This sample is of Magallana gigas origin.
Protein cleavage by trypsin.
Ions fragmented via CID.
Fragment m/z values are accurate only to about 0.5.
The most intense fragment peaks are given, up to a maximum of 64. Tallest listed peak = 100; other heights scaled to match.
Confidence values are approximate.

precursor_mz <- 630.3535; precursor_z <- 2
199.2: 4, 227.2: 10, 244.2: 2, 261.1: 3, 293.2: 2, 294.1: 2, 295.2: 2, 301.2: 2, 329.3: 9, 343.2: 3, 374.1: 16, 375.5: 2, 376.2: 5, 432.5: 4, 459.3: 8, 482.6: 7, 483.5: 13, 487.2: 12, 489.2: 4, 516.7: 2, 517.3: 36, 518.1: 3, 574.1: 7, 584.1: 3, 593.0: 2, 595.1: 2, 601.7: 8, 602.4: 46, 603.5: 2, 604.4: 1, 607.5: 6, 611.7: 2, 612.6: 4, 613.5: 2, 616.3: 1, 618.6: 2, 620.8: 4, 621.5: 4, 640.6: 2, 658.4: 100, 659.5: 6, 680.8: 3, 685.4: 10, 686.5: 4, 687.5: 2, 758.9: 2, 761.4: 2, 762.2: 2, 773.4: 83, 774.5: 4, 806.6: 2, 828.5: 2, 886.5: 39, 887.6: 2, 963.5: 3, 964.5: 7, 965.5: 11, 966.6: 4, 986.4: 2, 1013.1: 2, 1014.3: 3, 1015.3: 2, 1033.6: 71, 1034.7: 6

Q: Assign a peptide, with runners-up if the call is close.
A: ILFLDPEGTVR
Assignment confidence: very high, 99%

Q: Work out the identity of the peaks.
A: y6 = 658.4 | y7 = 773.4 | y8 = 886.5 | y9 = 1033.6 | y9++ = 517.3 | b2 = 227.2 | b3 = 374.1 | b4 = 487.2 | b5 = 602.4 | b7 = 828.5 | a2 = 199.2 | a4 = 459.3 | parent-H2O++ = 621.5 | b5 iso1 = 603.5 | y6 iso1 = 659.5 | y7 iso1 = 774.5 | y8 iso1 = 887.6 | y9 iso1 = 1034.7

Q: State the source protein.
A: Thioredoxin domain-containing protein 12 (A0A8W8MRQ9), residues 109 to 119; it is shared, with other genes numbering 1.